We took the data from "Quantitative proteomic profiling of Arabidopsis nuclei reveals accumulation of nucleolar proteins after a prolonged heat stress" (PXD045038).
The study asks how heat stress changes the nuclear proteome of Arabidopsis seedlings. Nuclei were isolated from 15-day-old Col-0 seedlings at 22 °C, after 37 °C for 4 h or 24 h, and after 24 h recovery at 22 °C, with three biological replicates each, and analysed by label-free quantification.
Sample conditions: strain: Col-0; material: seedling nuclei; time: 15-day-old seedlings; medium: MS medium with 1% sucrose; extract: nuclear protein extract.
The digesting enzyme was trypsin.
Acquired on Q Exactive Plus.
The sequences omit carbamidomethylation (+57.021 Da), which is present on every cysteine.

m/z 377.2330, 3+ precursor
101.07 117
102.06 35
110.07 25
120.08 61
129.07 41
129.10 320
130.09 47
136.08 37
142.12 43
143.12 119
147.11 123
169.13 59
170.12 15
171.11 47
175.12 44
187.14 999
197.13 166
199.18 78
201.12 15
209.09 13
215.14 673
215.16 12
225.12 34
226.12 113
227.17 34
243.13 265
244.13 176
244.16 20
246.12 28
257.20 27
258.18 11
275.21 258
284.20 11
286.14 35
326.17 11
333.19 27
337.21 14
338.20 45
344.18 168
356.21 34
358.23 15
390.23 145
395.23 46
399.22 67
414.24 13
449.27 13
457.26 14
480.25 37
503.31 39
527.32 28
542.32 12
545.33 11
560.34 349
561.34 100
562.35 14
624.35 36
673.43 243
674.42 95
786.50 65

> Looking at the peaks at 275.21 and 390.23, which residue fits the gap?
Here the gap is 115.02, a match for aspartate (D) with its residue mass of 115.03.

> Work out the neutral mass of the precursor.
1128.677 Da, found by subtracting 1.00728 from the m/z and multiplying the difference by 3.

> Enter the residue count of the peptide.
The peptide has 10 residues.

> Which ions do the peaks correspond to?
187.14 a(2); 215.14 b(2); 560.34 y(5); 129.10 y(1)-H2O; 243.13 LE internal; 275.21 y(2); 673.43 y(6); 244.13 DK internal; 344.18 b(3); 197.13 b(2)-H2O; 390.23 y(3); 147.11 y(1); 143.12 LG-CO internal; 199.18 IL-CO internal; 399.22 LGID internal; 786.50 y(7); 130.09 y(1)-NH3; 171.11 LG internal; 338.20 LEI-H2O internal; 503.31 y(4); 286.14 GID internal; 102.06 E immonium; 225.12 LE-H2O internal; 227.17 IL internal; 356.21 LEI internal; 257.20 y(2)-H2O; 337.21 y(6)++; 457.26 b(4); 449.27 y(8)-H2O++; 542.32 y(5)-H2O; 258.18 y(2)-NH3; 284.20 ILG internal; 326.17 b(3)-H2O

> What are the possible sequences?
TLEILGIDKK
Certainty: 0.99

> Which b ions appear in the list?
b2, b3 and b4.

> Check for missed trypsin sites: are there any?
1 in total, after K9.

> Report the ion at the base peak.
The identity of the m/z 187.14 peak is a(2): the first 2 residues (TL), charge 1+, minus CO.

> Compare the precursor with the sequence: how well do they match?
The mass error is +1.5 ppm, as the calculated m/z is 377.2324.